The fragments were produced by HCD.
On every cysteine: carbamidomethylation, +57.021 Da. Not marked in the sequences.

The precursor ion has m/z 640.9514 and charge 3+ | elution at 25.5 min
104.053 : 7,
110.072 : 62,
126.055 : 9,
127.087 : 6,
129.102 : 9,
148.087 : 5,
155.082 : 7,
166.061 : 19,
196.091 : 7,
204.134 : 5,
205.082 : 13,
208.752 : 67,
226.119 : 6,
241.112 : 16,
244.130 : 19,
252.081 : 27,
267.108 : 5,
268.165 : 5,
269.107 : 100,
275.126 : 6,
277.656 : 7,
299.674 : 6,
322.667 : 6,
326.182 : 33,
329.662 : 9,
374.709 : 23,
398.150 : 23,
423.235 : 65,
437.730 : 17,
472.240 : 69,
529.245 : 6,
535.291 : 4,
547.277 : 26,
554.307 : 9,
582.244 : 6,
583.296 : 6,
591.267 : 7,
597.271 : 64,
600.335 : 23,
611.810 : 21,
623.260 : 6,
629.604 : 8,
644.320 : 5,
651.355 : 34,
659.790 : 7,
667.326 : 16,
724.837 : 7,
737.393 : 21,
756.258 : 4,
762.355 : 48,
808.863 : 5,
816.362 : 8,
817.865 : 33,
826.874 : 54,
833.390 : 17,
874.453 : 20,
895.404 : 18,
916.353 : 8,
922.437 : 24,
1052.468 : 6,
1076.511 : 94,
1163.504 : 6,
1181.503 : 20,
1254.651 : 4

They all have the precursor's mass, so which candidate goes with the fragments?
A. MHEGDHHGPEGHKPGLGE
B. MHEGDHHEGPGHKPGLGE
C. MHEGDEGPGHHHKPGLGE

C: MHEGDEGPGHHHKPGLGE.

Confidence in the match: 99%
Peaks accounted for: {"M immonium": 104.05, "H immonium": 110.07, "GP-CO internal": 127.09, "GP internal": 155.08, "y2": 205.08, "a2": 241.11, "HE internal": 267.11, "PGL internal": 268.17, "b2": 269.11, "HH internal": 275.13, "b3": 398.15, "y8 2+": 437.73, "y5": 472.24, "y11 2+": 583.30, "y17 3+": 597.27, "y6": 600.34, "y12 2+": 611.81, "y13-H2O 2+": 667.33, "y14-H2O 2+": 724.84, "y7": 737.39, "b7": 756.26, "y15 2+": 762.36, "y16-H2O 2+": 817.87, "y16 2+": 826.87, "y8": 874.45, "y17 2+": 895.40}